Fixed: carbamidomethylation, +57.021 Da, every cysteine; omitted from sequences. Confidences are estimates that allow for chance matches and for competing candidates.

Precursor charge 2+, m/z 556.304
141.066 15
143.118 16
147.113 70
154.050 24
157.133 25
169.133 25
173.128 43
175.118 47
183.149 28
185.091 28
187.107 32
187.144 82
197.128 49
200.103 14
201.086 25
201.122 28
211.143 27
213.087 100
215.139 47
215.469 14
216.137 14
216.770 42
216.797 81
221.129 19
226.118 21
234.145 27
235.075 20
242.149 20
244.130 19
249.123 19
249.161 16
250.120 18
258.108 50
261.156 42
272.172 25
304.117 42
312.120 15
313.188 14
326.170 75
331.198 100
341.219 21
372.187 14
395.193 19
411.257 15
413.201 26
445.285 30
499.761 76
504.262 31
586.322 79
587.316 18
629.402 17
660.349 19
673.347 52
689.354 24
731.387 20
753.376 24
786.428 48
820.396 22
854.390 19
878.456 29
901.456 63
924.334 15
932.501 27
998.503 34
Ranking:
1. LPDLSPVENK (prob. 99%)
PTMs: none | Elemental formula: C49H82N12O17 | Cleavages seen: 7 of 9 | Source protein: Proline rich coiled-coil 2C (PRRC2C, G3X6B2) | Protein positions: 2079-2088 | Observed mass: 1110.593 Da | Residues whose order the peaks leave open: P6-E8
Matched peaks: 586.322 y5; 499.761 y9(2+); 326.170 b3; 147.113 y1; 901.456 y8; 673.347 y6; 786.428 y7; 261.156 y2; 998.503 y9; 183.149 a2; 211.143 b2; 413.201 internal PDLS; 244.130 y2-NH3; 372.187 y3-H2O

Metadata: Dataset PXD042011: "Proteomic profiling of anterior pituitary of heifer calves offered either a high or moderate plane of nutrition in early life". Taxon: Bos taurus. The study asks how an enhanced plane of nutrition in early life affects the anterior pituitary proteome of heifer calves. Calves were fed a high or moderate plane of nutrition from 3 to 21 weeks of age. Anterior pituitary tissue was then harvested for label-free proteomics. Proteolytic enzyme: trypsin. How were the spectra acquired? On Q Exactive HF, using HCD.